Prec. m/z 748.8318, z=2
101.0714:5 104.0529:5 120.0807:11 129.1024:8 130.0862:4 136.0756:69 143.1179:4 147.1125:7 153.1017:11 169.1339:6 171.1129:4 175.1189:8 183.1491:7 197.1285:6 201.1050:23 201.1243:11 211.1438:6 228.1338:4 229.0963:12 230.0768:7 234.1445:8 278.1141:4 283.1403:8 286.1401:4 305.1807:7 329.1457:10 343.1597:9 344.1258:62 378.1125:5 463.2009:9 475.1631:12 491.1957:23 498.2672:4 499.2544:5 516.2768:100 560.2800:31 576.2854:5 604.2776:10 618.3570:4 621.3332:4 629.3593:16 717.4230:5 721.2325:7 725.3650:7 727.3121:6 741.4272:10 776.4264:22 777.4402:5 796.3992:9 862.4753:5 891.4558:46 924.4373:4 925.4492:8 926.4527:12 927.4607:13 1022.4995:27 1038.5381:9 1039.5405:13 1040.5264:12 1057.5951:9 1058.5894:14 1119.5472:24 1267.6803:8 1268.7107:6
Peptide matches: {"C[+39.9949]AYPMDFIPNASK": "70%", "something unlisted": "30%"}
Neutral mass: 1495.649 Da
Identified fragments:
101.0714 5 ?
104.0529 5 Imm-M
120.0807 11 Imm-F
129.1024 8 y(1)-H2O
130.0862 4 y(1)-NH3
136.0756 69 Imm-Y
143.1179 4 ?
147.1125 7 y(1)
153.1017 11 ?
169.1339 6 ?
171.1129 4 ?
175.1189 8 ?
183.1491 7 int. IP-CO
197.1285 6 ?
201.1050 23 ?
201.1243 11 ?
211.1438 6 int. IP
228.1338 4 ?
229.0963 12 ?
230.0768 7 ?
234.1445 8 y(2)
278.1141 4 ?
283.1403 8 int. PNA
286.1401 4 ?
305.1807 7 y(3)
329.1457 10 ?
343.1597 9 ?
344.1258 62 int. PMD
378.1125 5 b(3)
463.2009 9 int. AYPM
475.1631 12 b(4)
491.1957 23 int. PMDF
498.2672 4 y(5)-H2O
499.2544 5 y(5)-NH3
516.2768 100 y(5)
560.2800 31 y(10)^2
576.2854 5 ?
604.2776 10 int. PMDFI
618.3570 4 ?
621.3332 4 ?
629.3593 16 y(6)
717.4230 5 ?
721.2325 7 b(6)
725.3650 7 ?
727.3121 6 ?
741.4272 10 ?
776.4264 22 y(7)
777.4402 5 ?
796.3992 9 ?
862.4753 5 ?
891.4558 46 y(8)
924.4373 4 ?
925.4492 8 ?
926.4527 12 ?
927.4607 13 ?
1022.4995 27 y(9)
1038.5381 9 ?
1039.5405 13 ?
1040.5264 12 ?
1057.5951 9 ?
1058.5894 14 ?
1119.5472 24 y(10)
1267.6803 8 ?
1268.7107 6 ?

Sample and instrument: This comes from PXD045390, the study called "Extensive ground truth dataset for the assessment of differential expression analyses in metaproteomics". Proteolysis: trypsin. Measured on Orbitrap Exploris 480 (HCD).